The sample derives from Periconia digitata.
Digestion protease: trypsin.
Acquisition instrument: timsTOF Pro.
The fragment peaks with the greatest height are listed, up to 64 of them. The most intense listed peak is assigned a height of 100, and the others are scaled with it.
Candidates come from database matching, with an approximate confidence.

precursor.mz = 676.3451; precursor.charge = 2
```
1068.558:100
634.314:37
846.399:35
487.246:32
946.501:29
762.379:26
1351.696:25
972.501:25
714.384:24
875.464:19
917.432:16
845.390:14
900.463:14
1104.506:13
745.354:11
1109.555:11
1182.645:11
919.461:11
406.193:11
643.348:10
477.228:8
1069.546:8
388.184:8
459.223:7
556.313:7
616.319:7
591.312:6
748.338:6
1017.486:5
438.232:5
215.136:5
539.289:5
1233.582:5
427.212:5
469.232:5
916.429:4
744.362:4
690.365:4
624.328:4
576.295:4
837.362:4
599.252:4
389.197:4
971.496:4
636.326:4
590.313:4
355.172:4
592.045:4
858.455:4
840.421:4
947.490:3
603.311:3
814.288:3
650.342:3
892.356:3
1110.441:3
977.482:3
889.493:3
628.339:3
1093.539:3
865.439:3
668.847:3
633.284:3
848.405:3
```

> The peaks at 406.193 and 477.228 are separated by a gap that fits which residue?
The step is 71.035; alanine (A) has residue mass 71.037 and matches it.

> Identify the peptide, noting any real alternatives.
ELYALQFPENK
Certainty: very high, 99%

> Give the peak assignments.
m/z 215.14: a2
m/z 388.18: b3-H2O
m/z 406.19: b3
m/z 438.23: y7(2+)
m/z 459.22: b4-H2O
m/z 469.23: y4-H2O
m/z 477.23: b4
m/z 487.25: y4
m/z 590.31: b5
m/z 603.31: y10-NH3(2+)
m/z 634.31: y5
m/z 744.36: y6-H2O
m/z 745.35: y6-NH3
m/z 762.38: y6
m/z 848.41: b7-NH3
m/z 865.44: b7
m/z 875.46: y7
m/z 946.50: y8
m/z 1109.56: y9

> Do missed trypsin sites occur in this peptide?
No, none.

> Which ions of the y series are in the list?
y4, y5, y6, y7, y8 and y9.